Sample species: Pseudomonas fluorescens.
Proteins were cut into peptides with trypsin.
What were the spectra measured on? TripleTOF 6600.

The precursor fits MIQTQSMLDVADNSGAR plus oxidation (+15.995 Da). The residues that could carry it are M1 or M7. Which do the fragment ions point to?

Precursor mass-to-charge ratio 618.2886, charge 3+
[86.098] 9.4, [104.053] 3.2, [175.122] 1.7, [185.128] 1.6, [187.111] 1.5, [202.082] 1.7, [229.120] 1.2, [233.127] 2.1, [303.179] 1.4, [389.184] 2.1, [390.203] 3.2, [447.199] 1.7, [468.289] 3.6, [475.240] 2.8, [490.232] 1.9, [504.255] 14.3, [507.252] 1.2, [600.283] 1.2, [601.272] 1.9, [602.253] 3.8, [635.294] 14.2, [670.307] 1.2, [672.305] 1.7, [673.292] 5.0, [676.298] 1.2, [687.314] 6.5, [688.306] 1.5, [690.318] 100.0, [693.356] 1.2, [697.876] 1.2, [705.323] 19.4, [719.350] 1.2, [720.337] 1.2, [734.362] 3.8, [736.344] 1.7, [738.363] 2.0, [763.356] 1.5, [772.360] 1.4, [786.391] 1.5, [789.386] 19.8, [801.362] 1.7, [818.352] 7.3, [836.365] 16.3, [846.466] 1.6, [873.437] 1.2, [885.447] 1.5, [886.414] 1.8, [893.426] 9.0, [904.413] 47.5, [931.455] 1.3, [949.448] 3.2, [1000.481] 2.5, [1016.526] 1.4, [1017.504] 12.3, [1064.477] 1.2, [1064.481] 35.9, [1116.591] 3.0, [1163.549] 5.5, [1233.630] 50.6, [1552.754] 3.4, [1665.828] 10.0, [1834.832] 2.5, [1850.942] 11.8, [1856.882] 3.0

The modification is placed on M1, which gives M(ox)IQTQSMLDVADNSGAR. b3 at 389.184, b4 at 490.232 and b6 at 705.323: consistent with M1, not with M7.

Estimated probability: 0.99
Fragment matches: 86.098 is immonium L/I, 104.053 is immonium M, 175.122 is y1, 202.082 is internal NS, 229.120 is internal LD, 233.127 is a2, 303.179 is y3, 389.184 is b3, 390.203 is y4, 490.232 is b4, 504.255 is y5, 600.283 is b5-H2O, 601.272 is b5-NH3, 602.253 is y6-NH3, 672.305 is y7-H2O, 673.292 is y7-NH3, 687.314 is b6-H2O, 688.306 is b6-NH3, 690.318 is y7, 705.323 is b6, 772.360 is y8-NH3, 789.386 is y8, 818.352 is b7-H2O, 836.365 is b7, 885.447 is b8-CH4SO, 886.414 is y9-H2O, 904.413 is y9, 931.455 is b8-H2O, 949.448 is b8, 1000.481 is y10-NH3, 1017.504 is y10, 1064.477 is b9, 1163.549 is b10